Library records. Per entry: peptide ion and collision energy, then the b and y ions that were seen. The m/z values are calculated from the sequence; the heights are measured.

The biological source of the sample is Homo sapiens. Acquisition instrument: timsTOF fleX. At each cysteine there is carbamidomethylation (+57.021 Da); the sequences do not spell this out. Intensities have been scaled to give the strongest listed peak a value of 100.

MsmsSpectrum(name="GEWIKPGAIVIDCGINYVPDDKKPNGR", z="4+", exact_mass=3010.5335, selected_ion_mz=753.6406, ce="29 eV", ions=[
    (924.439,100,"y16^2+"),
    (486.235,99,"b4"),
    (748.882,99,"b14^2+"),
    (644.836,91,"y11^2+"),
    (563.304,90,"y10^2+"),
    (476.766,87,"b9^2+"),
    (980.981,87,"y17^2+"),
    (513.770,85,"y9^2+"),
    (786.910,82,"y14^2+"),
    (866.925,82,"y15^2+"),
    (582.842,79,"b11^2+"),
    (814.453,77,"y7"),
    (701.857,68,"y12^2+"),
    (373.151,63,"b3"),
    (1051.594,58,"b10"),
    (839.441,33,"b8"),
    (952.525,32,"b9")
])

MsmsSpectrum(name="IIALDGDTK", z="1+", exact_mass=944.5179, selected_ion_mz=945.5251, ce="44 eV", ions=[
    (535.236,100,"y5"),
    (411.297,97,"b4"),
    (698.372,87,"b7"),
    (420.209,80,"y4"),
    (648.320,68,"y6"),
    (832.441,61,"y8"),
    (719.357,54,"y7")
])

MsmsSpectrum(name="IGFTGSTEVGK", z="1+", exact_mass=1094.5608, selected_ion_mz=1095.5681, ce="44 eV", ions=[
    (677.346,100,"y7"),
    (419.229,87,"b4"),
    (432.245,60,"y4"),
    (892.441,53,"b9"),
    (563.282,48,"b6"),
    (925.463,45,"y9"),
    (778.394,23,"y8"),
    (793.373,21,"b8")
])

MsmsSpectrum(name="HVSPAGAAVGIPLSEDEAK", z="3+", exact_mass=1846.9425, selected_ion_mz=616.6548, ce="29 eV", ions=[
    (888.431,100,"y8"),
    (847.442,89,"b10"),
    (395.714,59,"b9^2+"),
    (678.294,52,"y6"),
    (444.719,43,"y8^2+"),
    (346.180,37,"b8^2+"),
    (549.278,35,"b6"),
    (310.661,34,"b7^2+"),
    (691.352,34,"b8"),
    (324.167,30,"b3"),
    (960.526,28,"b11"),
    (620.315,28,"b7"),
    (480.767,24,"b11^2+"),
    (424.225,23,"b10^2+"),
    (492.257,23,"b5"),
    (791.378,21,"y7"),
    (237.135,20,"b2"),
    (501.261,18,"y9^2+"),
    (347.193,17,"y3"),
    (591.262,17,"y5"),
    (1001.515,15,"y9"),
    (579.306,9,"y11^2+"),
    (1058.536,7,"y10"),
    (1228.642,7,"y12"),
    (1157.605,5,"y11"),
    (790.421,3,"b9"),
    (462.219,3,"y4")
])

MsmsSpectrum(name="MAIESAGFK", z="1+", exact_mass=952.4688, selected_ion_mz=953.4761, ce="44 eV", ions=[
    (422.240,100,"y4"),
    (751.398,98,"y7"),
    (509.272,80,"y5"),
    (822.436,60,"y8"),
    (445.212,57,"b4"),
    (660.302,57,"b7")
])

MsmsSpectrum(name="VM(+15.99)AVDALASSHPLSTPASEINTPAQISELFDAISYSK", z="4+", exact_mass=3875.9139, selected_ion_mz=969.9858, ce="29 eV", ions=[
    (234.145,100,"y2"),
    (698.350,89,"b14^2+"),
    (597.324,82,"y5"),
    (1259.615,75,"y11"),
    (834.928,72,"y15^2+"),
    (318.148,71,"b3"),
    (484.240,67,"y4"),
    (397.208,62,"y3"),
    (686.853,61,"y12^2+"),
    (1189.089,56,"b24^2+"),
    (942.473,47,"y17^2+"),
    (1105.044,47,"b22^2+"),
    (783.388,46,"y7"),
    (874.434,42,"b9"),
    (668.361,39,"y6"),
    (1172.583,38,"y10"),
    (940.957,35,"b19^2+"),
    (1241.621,33,"y23^2+"),
    (1043.541,32,"y9"),
    (930.457,20,"y8")
])